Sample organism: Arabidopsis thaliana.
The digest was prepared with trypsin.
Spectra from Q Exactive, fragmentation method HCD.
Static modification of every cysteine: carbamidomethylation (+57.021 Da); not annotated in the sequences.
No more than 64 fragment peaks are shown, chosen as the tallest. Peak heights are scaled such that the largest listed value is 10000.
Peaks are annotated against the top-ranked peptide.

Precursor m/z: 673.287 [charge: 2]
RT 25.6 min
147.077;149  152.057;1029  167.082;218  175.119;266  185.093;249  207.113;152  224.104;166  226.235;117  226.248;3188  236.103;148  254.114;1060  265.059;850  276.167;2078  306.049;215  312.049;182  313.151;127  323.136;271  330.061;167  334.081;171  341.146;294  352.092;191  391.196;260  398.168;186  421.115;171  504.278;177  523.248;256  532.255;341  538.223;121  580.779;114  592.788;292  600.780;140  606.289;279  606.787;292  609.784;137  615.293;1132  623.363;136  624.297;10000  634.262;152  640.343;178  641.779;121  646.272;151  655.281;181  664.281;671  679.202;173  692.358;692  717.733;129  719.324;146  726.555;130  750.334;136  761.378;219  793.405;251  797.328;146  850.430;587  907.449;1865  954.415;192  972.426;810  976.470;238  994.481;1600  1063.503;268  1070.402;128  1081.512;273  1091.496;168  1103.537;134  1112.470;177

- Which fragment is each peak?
  167.082 → b2-H3PO4+
175.119 → y1+
185.093 → internal-PS
254.114 → b3-H3PO4+
265.059 → b2+
276.167 → y2+
334.081 → b3-H2O+
341.146 → b4-H3PO4+
352.092 → b3+
391.196 → y3+
398.168 → b5-H3PO4+
421.115 → b4-H2O+
504.278 → y4+
532.255 → y11-H2O++
580.779 → y12-H2O++
624.297 → p-H3PO4++
664.281 → p-H2O++
692.358 → y6+
793.405 → y7+
850.430 → y8+
907.449 → y9+
972.426 → b11-H3PO4+
976.470 → y10-H2O+
994.481 → y10+
1063.503 → y11-H2O+
1070.402 → b11+
1081.512 → y11+

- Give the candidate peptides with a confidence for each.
    S[Phospho]PSSGGTSTLDTR (good)
  SPS[Phospho]SGGTSTLDTR (speculative)
The peaks do not settle the modification site.

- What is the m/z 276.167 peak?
  m/z 276.167 = y2+; the last 2 residues (TR), charge 1+.